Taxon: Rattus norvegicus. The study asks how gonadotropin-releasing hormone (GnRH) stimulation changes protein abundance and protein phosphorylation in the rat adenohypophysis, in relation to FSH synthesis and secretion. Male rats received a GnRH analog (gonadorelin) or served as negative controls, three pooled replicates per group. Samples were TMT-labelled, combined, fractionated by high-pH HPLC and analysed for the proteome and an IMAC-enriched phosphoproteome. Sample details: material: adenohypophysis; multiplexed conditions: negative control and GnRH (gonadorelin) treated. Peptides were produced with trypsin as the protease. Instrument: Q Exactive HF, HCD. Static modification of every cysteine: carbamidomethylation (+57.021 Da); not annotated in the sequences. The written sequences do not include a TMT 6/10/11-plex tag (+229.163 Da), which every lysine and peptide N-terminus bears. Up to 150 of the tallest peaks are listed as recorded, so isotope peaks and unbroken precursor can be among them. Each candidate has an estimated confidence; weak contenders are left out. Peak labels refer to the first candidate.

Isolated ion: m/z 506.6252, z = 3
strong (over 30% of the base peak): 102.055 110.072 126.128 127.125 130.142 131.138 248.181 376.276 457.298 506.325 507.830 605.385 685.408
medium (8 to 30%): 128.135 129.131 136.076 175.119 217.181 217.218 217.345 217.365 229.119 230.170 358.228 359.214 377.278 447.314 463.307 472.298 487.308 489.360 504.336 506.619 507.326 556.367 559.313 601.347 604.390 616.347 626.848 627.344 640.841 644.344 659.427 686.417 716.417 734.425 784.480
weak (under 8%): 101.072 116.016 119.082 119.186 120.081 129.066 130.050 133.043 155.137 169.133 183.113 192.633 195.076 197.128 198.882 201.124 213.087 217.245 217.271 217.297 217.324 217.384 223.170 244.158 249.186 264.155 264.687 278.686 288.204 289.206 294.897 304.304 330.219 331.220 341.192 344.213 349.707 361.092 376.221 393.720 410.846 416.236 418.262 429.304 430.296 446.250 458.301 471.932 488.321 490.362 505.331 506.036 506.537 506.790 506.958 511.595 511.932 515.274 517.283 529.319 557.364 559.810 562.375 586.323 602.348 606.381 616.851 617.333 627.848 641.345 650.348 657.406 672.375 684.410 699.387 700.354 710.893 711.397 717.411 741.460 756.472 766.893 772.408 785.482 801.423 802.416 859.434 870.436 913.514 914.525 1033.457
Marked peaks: [(376.28, "y1"), (463.31, "y2"), (562.38, "y3"), (659.43, "y4"), (330.22, "y4 2+"), (416.24, "b2"), (529.32, "b3"), (644.34, "b4"), (772.41, "b5"), (859.43, "b6"), (616.35, "a4"), (101.07, "imm. Q"), (230.17, "intact tag"), (126.13, "reporter"), (127.13, "reporter"), (128.14, "reporter"), (129.13, "reporter"), (130.14, "reporter"), (131.14, "reporter"), (377.28, "y1 13C")]
Sequence: ADIDQSPVSK
Assignment confidence: secure
Molecular formula: C60[13C]8H114N14[15N]2O22
Matched intensity: 29%
Bond coverage: 8 of 9
Species: Rattus norvegicus
Order not fixed by the main ion series: A1-D2